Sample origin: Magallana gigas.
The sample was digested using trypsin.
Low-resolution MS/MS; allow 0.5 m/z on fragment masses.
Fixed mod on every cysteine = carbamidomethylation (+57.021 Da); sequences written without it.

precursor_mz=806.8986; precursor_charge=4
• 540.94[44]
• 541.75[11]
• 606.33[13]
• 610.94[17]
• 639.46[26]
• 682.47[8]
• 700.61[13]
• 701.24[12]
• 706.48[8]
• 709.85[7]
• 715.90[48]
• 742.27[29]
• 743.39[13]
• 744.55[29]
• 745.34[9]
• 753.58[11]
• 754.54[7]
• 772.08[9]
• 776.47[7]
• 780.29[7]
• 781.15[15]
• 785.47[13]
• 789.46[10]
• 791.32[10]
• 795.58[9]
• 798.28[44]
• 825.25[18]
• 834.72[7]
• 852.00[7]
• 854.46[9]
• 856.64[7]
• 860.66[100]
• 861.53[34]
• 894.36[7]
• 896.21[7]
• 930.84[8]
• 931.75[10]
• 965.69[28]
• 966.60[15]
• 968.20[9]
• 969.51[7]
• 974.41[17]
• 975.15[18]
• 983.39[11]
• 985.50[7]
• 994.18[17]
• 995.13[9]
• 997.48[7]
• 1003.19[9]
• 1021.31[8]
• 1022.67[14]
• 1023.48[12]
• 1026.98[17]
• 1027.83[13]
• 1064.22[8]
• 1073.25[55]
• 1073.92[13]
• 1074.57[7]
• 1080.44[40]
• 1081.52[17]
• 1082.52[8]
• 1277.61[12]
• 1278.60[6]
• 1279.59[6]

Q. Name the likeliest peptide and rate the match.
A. KAEQALTSGNLDKEYAPIGGTPEFCLESAK
Confidence in the match: 99%

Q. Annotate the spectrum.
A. 854.46 is y7 | 983.39 is y8 | 1080.44 is y9 | 540.94 is y9²⁺ | 753.58 is y14²⁺ | 825.25 is b15²⁺ | 860.66 is b16²⁺ | 965.69 is b18²⁺ | 994.18 is b19²⁺ | 1022.67 is b20²⁺ | 1073.25 is b21²⁺ | 715.90 is b21³⁺ | 791.32 is b23³⁺ | 974.41 is b27³⁺ | 1277.61 is y12-H2O | 1064.22 is b21-H2O²⁺ | 1081.52 is y9 M+1

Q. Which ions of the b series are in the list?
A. b15, b16, b18, b19, b20, b21, b23 and b27.

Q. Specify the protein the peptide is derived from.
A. Aspartate aminotransferase, mitochondrial (CGI_10027059, K1R083), residues 80 to 109.

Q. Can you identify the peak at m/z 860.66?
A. The signal at m/z 860.66 is annotated b16²⁺: the first 16 residues (KAEQALTSGNLDKEYA), charge 2+.

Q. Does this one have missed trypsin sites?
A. 2 altogether: after K1 and K13.